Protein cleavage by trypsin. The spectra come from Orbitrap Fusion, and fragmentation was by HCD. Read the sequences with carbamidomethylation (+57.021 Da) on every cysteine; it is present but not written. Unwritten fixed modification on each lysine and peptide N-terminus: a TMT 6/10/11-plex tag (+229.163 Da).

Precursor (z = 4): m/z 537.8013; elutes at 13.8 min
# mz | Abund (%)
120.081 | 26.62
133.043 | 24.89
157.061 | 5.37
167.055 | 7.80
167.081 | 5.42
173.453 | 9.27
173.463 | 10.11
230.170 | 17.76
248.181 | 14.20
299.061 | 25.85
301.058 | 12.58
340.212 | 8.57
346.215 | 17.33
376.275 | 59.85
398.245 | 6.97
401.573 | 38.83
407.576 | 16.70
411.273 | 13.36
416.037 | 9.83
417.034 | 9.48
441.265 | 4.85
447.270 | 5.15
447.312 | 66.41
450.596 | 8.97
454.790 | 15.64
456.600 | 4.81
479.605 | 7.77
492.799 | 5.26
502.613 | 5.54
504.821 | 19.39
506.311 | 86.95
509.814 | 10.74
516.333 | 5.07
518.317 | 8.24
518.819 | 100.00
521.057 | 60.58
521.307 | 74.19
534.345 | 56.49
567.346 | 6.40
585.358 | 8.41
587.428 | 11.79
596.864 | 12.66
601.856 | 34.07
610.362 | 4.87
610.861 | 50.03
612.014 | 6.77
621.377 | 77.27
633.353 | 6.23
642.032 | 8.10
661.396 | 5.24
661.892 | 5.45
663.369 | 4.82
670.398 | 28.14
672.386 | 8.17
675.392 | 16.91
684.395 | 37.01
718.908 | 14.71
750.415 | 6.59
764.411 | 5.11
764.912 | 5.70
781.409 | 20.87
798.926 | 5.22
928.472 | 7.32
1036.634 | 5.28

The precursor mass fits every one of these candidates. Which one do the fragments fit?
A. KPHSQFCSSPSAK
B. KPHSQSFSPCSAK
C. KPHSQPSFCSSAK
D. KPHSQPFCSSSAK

C

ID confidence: high
Fragment annotation: y1 376.28, y2 447.31, y3 534.35, y4 621.38, y5 781.41, y6 928.47, b1 587.43, b3²⁺ 411.27, b4²⁺ 454.79, b5 1036.63, b5²⁺ 518.82, b5³⁺ 346.22, b6²⁺ 567.35, b7²⁺ 610.86, b7³⁺ 407.58, b8²⁺ 684.40, b8³⁺ 456.60, b9²⁺ 764.41, y3-H2O 516.33, b5-H2O²⁺ 509.81, b7-H2O²⁺ 601.86, b8-H2O²⁺ 675.39, b10-H2O²⁺ 798.93, F immonium 120.08, C(cam) immonium 133.04, cleaved tag 230.17, b9²⁺ M+1 764.91